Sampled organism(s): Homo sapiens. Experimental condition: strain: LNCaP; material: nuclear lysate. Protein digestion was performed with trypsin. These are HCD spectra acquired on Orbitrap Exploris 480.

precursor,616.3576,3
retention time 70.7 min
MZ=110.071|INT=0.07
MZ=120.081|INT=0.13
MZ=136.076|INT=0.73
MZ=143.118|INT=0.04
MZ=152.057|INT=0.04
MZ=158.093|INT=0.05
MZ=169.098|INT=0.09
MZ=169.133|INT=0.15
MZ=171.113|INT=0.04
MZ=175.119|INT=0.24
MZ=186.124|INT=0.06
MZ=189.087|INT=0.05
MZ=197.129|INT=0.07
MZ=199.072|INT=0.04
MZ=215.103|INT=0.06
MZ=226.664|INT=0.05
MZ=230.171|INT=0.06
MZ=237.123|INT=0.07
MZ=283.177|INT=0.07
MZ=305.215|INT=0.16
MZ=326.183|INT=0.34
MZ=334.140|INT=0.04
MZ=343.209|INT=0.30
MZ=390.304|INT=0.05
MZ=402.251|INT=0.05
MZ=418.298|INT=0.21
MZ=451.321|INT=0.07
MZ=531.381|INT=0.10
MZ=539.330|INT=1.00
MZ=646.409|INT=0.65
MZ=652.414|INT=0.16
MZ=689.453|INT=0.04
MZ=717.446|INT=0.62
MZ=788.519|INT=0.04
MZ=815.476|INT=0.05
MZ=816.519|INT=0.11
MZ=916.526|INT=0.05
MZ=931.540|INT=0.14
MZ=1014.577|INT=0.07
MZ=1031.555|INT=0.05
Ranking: {"[TMTpro]-LLDAVDTYIPVPAR": 0.99}
Modifications: a TMTpro tag on the N-terminus
Formula: C79[13C]7H140N18[15N]2O24
Calculated mass: 1846.0525 Da
Mass error: -0.8 ppm
Cleavages seen: 11 of 13
Taxon: Homo sapiens
Peak labels: [(136.076, "imm(Y)"), (143.118, "int AV-CO"), (158.093, "y1-NH3"), (169.098, "int PA"), (169.133, "int PV-CO"), (171.113, "int AV"), (175.119, "y1"), (197.129, "int PV"), (215.103, "int VD"), (305.215, "whole tag"), (326.183, "y3-NH3"), (343.209, "y3"), (390.304, "a1"), (418.298, "b1"), (531.381, "b2"), (539.330, "y5"), (646.409, "b3"), (652.414, "y6"), (689.453, "a4"), (717.446, "b4"), (788.519, "a5"), (815.476, "y7"), (816.519, "b5"), (916.526, "y8"), (931.540, "b6"), (1014.577, "b7-H2O"), (1031.555, "y9")]